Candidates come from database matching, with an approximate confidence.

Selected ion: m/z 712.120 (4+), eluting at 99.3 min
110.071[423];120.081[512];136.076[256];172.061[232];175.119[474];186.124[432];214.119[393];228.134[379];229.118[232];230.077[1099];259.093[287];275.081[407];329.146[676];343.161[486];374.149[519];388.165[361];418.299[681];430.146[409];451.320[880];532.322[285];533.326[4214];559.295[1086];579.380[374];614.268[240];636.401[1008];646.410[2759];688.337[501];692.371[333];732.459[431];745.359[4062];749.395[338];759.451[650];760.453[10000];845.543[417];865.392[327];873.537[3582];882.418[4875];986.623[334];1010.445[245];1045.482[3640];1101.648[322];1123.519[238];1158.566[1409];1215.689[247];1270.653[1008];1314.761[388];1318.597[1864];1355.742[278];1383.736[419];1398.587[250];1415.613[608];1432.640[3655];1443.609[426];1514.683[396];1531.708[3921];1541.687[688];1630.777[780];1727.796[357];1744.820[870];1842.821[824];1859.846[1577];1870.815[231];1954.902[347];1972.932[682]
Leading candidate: [TMTpro]-LDINLLDNVVNC[Carbamidomethyl]LYHGEGAQQR - very strong, 99%
Modified residues: a TMTpro tag on the N-terminus and carbamidomethylation on C12
Chemical formula: C116[13C]7H198N34[15N]2O39S
Monoisotopic mass: 2844.4513 Da
Intensity explained: 86%
Bond coverage: 18 of 21
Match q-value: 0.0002
Taxon: Rattus norvegicus
Residues whose order the peaks leave open: G18-Q21
Marked peaks: 110.071 (imm. H), 136.076 (imm. Y), 175.119 (y1), 186.124 (internal NV-CO), 214.119 (internal NV), 228.134 (internal IN), 229.118 (internal DI), 230.077 (internal DN), 275.081 (internal NC[Carbamidomethyl]), 329.146 (internal DNV), 343.161 (internal DIN), 374.149 (internal VNC[Carbamidomethyl]), 388.165 (internal NC[Carbamidomethyl]L), 418.299 (b1), 533.326 (b2), 559.295 (y5), 646.410 (b3), 688.337 (y6), 732.459 (a4), 745.359 (y7), 760.453 (b4), 845.543 (a5), 865.392 (y8-NH3), 873.537 (b5), 882.418 (y8), 986.623 (b6), 1045.482 (y9), 1101.648 (b7), 1158.566 (y10), 1215.689 (b8), 1314.761 (b9), 1318.597 (y11), 1415.613 (y12-NH3), 1432.640 (y12), 1514.683 (y13-NH3), 1531.708 (y13), 1630.777 (y14), 1727.796 (y15-NH3), 1744.820 (y15), 1842.821 (y16-NH3), 1859.846 (y16), 1972.932 (y17)

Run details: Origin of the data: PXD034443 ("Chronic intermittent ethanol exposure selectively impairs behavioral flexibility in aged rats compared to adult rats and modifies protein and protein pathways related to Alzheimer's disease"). Species: Rattus norvegicus. Recorded for this sample: material: hippocampus; time: young adult (8 weeks old at start); tmt mix: ethanol gavage and water gavage rats; fraction: 11. Peptides were generated by digestion with trypsin. Recorded on Q Exactive HF.